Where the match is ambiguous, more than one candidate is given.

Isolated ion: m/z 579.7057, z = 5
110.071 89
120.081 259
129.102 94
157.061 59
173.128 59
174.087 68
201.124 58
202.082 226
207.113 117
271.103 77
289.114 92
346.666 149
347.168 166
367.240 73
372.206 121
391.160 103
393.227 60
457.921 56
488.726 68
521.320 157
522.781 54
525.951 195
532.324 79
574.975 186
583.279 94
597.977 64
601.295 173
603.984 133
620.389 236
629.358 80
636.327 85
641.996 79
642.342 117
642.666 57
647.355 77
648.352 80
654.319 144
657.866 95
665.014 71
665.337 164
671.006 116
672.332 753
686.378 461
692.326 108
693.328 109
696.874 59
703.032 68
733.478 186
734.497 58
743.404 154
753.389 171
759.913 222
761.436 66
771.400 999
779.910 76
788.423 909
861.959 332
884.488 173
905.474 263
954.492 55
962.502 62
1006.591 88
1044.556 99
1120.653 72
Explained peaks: {"393.227": "y3", "521.320": "y4", "620.389": "y5", "733.478": "y6", "367.240": "y6 2+", "1120.653": "y10", "629.358": "y11 2+", "657.866": "y12 2+", "686.378": "y13 2+", "457.921": "y13 3+", "759.913": "y14 2+", "788.423": "y15 2+", "525.951": "y15 3+", "861.959": "y16 2+", "574.975": "y16 3+", "905.474": "y17 2+", "603.984": "y17 3+", "962.502": "y18 2+", "641.996": "y18 3+", "671.006": "y19 3+", "601.295": "b5", "672.332": "b6", "771.400": "b7", "884.488": "b8", "779.910": "y15-NH3 2+", "583.279": "b5-H2O", "654.319": "b6-H2O", "753.389": "b7-H2O", "954.492": "b9-NH3", "743.404": "a7", "173.128": "internal-LS-CO", "174.087": "internal-SN-CO", "201.124": "internal-LS", "202.082": "internal-SN", "271.103": "internal-SNS-H2O", "289.114": "internal-SNS", "110.071": "H immonium", "120.081": "F immonium"}
Ranking:
* ETRVDAVLSNSFGFGGHNSSVIVKRFA, 99%
Theoretical neutral mass: 2893.4835 Da; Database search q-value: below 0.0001; Source protein: 3-oxoacyl-[acyl-carrier-protein] synthase 2 (Amuc_1327, B2UKM8); Observed mass: 2893.492 Da; Stretches of unproven order: E1-D5, N18-V21, R25-A27

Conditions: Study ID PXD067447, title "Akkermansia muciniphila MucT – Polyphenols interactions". Organism: Akkermansia muciniphila ATCC BAA-835. Cleaved with trypsin. Peptides were fragmented with HCD and the spectra were recorded on Orbitrap Exploris 480.